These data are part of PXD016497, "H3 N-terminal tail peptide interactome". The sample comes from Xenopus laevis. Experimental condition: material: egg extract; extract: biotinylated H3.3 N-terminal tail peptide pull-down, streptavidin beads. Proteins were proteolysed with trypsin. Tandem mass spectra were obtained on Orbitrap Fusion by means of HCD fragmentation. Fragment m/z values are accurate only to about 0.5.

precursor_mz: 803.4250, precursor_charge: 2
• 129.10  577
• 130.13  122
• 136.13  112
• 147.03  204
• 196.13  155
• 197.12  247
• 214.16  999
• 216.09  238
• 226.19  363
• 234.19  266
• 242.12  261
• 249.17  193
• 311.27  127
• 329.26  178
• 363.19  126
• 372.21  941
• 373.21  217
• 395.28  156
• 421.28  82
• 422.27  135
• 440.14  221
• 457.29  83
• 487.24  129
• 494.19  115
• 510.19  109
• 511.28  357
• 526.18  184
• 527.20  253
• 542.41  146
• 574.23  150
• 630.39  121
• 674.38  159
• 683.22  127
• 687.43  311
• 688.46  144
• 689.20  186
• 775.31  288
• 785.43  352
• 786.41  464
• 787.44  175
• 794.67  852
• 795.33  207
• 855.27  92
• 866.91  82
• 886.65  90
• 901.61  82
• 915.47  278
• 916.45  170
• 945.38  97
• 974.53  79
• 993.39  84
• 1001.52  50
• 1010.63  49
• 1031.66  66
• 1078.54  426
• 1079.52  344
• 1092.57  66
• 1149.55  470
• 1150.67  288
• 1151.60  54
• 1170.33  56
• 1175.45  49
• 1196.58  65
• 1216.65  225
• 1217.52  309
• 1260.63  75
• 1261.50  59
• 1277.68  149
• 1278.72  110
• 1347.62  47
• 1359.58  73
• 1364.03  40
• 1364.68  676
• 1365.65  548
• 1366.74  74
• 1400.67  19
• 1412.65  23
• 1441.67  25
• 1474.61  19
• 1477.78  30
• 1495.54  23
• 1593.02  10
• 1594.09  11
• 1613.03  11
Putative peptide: QISQAYEVLSDPKK (prob. 99%)
Calculated mass: 1604.8410 Da
Bond coverage: 12 of 13
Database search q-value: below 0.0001
Annotation:
129.10,y1-H2O
136.13,imm Y
147.03,y1
214.16,a2
242.12,b2
311.27,b3-H2O
329.26,b3
372.21,y3
373.21,y3 iso1
440.14,b4-NH3
457.29,b4
487.24,y4
510.19,b5-H2O
511.28,b5-NH3
574.23,y5
630.39,y11-H2O++
674.38,b6-NH3
687.43,y6
688.46,y6 iso1
786.41,y7
787.44,y7 iso1
794.67,parent-H2O++
915.47,y8
916.45,y8 iso1
1078.54,y9
1079.52,y9 iso1
1149.55,y10
1150.67,y10 iso1
1216.65,b11-H2O
1217.52,b11-NH3
1260.63,y11-NH3
1261.50,y11-NH3 iso1
1277.68,y11
1278.72,y11 iso1
1347.62,y12-NH3
1364.68,y12
1365.65,y12 iso1
1441.67,b13-H2O
1477.78,y13